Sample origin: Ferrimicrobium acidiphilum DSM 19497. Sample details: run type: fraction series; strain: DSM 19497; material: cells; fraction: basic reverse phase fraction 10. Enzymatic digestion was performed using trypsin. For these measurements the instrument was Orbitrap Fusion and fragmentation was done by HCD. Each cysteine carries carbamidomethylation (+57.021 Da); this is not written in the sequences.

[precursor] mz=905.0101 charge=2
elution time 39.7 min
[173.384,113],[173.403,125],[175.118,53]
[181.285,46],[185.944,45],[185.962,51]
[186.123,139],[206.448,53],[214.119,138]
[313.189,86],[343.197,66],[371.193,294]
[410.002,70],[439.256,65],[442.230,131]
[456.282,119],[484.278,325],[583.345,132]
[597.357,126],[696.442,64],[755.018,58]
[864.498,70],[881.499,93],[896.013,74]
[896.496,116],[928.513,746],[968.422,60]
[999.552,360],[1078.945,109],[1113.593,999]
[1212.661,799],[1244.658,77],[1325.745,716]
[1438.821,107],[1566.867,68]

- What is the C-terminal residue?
  Arginine (R)

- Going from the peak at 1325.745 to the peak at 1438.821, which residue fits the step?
  The distance between the peaks is 113.076, which fits the residue mass of leucine or isoleucine (L/I), 113.084.

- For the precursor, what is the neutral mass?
  The value is 1808.006 Da, the product of (m/z − 1.00728) and 2.

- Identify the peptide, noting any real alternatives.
  IEGAILVNAPEELTALR (99%)

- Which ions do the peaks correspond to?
  175.118 -> y1; 186.123 -> internal-VN-CO; 214.119 -> internal-VN; 343.197 -> a4; 371.193 -> b4; 456.282 -> a5; 484.278 -> b5; 597.357 -> b6; 696.442 -> b7; 864.498 -> b9-NH3; 881.499 -> b9; 896.013 -> precursor-H2O++; 896.496 -> precursor-NH3++; 928.513 -> y8; 999.552 -> y9; 1113.593 -> y10; 1212.661 -> y11; 1325.745 -> y12; 1438.821 -> y13; 1566.867 -> y15

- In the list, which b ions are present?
  b4, b5, b6, b7 and b9.

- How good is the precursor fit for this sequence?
  Calc. m/z 905.0095, error +0.7 ppm.

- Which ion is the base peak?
  Peak at m/z 1113.593, assigned y10: the last 10 residues (NAPEELTALR), charge 1+.

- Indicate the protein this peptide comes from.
  Anthranilate 1,2-dioxygenase system ferredoxin--NAD(+) reductase component (andAa, A0A0D8FYJ3), residues 355 to 371.